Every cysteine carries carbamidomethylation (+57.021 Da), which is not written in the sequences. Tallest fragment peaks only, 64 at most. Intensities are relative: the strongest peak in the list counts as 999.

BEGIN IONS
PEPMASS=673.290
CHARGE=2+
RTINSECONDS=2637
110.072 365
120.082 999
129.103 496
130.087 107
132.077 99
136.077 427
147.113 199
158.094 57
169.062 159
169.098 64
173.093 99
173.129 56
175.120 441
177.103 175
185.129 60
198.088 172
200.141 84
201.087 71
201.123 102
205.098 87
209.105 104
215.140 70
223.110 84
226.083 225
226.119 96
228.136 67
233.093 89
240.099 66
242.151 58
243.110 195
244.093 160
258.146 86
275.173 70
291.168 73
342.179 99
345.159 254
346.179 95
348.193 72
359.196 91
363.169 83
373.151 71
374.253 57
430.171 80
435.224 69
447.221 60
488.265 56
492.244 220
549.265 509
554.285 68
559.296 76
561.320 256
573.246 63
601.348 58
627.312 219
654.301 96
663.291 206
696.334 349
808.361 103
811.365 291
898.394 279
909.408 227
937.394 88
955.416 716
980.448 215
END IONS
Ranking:
- EGGFGSDFGGSGSGK (99%)
Formula: C56H80N16O23 | Explained intensity: 49% | Bond coverage: 11 of 14 | Taxon: Homo sapiens | Measured neutral mass: 1344.565 Da
Peak assignments: imm(F) at 120.082, y_1-H2O at 129.103, y_1-NH3 at 130.087, y_1 at 147.113, b_2-H2O at 169.062, int GF-CO at 177.103, int GF at 205.098, b_3-H2O at 226.083, b_3 at 244.093, y_3 at 291.168, y_4 at 348.193, b_4-H2O at 373.151, b_5-H2O at 430.171, y_5 at 435.224, y_6 at 492.244, y_7 at 549.265, y_8 at 696.334, y_9 at 811.365, y_10 at 898.394, y_11 at 955.416

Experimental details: Species sampled: Homo sapiens. For digestion, trypsin was used. The technique used to fragment the peptides was HCD.